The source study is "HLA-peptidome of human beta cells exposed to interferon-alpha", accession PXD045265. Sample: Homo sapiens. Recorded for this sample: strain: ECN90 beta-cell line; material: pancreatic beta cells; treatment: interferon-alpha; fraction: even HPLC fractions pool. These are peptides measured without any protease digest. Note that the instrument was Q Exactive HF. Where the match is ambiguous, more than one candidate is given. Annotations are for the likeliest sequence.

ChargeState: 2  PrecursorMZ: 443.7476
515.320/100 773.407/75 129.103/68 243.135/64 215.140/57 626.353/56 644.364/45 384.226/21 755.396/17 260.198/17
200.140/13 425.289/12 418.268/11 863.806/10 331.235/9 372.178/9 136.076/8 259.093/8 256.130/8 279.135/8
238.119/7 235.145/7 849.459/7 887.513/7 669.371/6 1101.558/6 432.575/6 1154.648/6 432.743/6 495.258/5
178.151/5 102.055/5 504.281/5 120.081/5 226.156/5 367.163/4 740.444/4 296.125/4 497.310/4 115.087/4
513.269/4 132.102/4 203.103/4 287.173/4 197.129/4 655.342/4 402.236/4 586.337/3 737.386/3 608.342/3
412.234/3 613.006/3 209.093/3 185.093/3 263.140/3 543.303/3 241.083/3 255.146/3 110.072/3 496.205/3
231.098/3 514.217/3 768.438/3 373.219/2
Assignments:
y1+: 132.102
y2+: 260.198
y3+: 331.235
y4+: 418.268
y5+: 515.320
y6+: 644.364
y7+: 773.407
b2+: 243.135
b3+: 372.178
b7+: 755.396
y5-H2O+: 497.310
y6-H2O+: 626.353
b7-H2O+: 737.386
a2+: 215.140
int PS: 185.093
int AK: 200.140
int EE-CO: 231.098
int PSA-H2O: 238.119
int EE-H2O: 241.083
int PSA: 256.130
int EE: 259.093
int SAK: 287.173
int PSAK: 384.226
immonium E: 102.055
Leading candidate: IEEPSAKI
Probability: 98%
PTMs: none | Monoisotopic mass: 885.4807 Da | Error: -0.1 ppm | Share of listed intensity explained: 68% | Bond coverage: 7 of 7 | Taxon: Homo sapiens